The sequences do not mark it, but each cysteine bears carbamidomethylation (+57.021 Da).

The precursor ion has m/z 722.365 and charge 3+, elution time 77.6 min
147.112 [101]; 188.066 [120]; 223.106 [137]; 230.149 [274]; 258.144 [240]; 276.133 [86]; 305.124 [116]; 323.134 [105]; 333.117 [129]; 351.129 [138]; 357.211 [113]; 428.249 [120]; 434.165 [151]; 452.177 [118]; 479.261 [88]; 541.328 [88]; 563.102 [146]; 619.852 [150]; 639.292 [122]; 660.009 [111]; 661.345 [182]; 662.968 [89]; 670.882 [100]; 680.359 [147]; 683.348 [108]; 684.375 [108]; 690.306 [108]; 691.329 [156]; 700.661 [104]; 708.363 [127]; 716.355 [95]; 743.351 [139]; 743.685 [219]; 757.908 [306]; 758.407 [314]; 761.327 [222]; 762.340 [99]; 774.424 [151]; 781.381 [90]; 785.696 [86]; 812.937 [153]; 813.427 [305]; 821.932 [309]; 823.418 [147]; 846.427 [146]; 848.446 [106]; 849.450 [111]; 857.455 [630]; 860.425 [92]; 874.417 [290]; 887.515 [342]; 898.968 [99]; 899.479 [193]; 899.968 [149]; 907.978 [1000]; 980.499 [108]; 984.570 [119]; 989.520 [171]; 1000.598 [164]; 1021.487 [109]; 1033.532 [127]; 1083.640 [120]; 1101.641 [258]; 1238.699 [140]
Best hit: (carb)-GSYTAQFEHTILLRPTCK (confidence 99%)
Calculated monoisotopic mass: 2164.0735 Da | Intensity explained: 57% | Backbone bonds with an ion: 13 of 17 | From protein: Methionine aminopeptidase 2 (METAP2, P50579) | Position in protein: 452-469 | Neutral mass: 2164.073 Da | Order not shown by the fragments: G1-S2, R14-C17
Assigned peaks:
147.112  y1+
188.066  b2+
276.133  int QF
323.134  a3+
333.117  b3-H2O+
351.129  b3+
434.165  b4-H2O+
452.177  b4+
619.852  y10++
660.009  y16+++
661.345  y5+
684.375  y11++
716.355  precursor-H2O+++
757.908  y12++
758.407  y12++ iso1
774.424  y6+
812.937  y13-H2O++
813.427  y13-NH3++
821.932  y13++
848.446  y14-H2O++
857.455  y14++
887.515  y7+
898.968  y15-H2O++
907.978  y15++
980.499  y16-H2O++
989.520  y16++
1000.598  y8+
1083.640  y9-H2O+
1101.641  y9+
1238.699  y10+

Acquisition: Material from Homo sapiens was analysed. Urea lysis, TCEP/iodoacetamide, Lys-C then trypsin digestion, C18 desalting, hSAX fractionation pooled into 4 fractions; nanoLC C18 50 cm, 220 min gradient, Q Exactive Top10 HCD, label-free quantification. Sample details: strain: NB4; material: cells; medium: RPMI-1640; method: label-free nanoLC-MS/MS, Q Exactive, Top10 HCD. Enzyme: trypsin. Dissociation method: HCD.